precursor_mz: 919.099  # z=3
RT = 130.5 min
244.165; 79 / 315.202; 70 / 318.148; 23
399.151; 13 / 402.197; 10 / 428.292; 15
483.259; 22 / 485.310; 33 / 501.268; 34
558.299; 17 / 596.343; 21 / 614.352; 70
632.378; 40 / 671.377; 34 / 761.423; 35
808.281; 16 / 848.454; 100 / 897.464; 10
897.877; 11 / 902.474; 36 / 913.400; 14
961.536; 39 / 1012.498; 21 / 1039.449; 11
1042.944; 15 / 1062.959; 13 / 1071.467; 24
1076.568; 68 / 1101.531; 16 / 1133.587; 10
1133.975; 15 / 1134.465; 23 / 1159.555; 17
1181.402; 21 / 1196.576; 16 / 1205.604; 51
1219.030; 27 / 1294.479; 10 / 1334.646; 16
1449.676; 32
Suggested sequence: ADKSVLGPEDFM[Oxidation]DEEDLSEFGIAPK (high)
PTMs: oxidation on M12
Calculated mass: 2754.2582 Da
Share of listed intensity explained: 78%
Bonds covered: 19 of 24
From protein: G patch domain-containing protein 1 (GPATCH1, Q9BRR8)
Position in protein: 84-108
Organism: Homo sapiens
Precursor neutral mass: 2754.275 Da
Explained peaks: 848.454 is y8, 244.165 is y2, 614.352 is b6, 315.202 is y3, 1076.568 is y10, 1205.604 is y11, 632.378 is y6, 961.536 is y9, 761.423 is y7, 501.268 is b5, 671.377 is b7, 485.310 is y5, 1449.676 is y13, 1071.467 is y19^2+, 483.259 is b5-H2O, 1012.498 is b10, 596.343 is b6-H2O, 1159.555 is b11, 1334.646 is y12, 1042.944 is y18^2+, 428.292 is y4, 1062.959 is y19-NH3^2+, 399.151 is GPED internal, 897.877 is b16^2+, 897.464 is b9, 402.197 is b4

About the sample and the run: The sample was obtained from Homo sapiens. The sample: strain: HEK293T; material: cells. Proteins were subjected to digestion with trypsin. Fragmentation | HCD.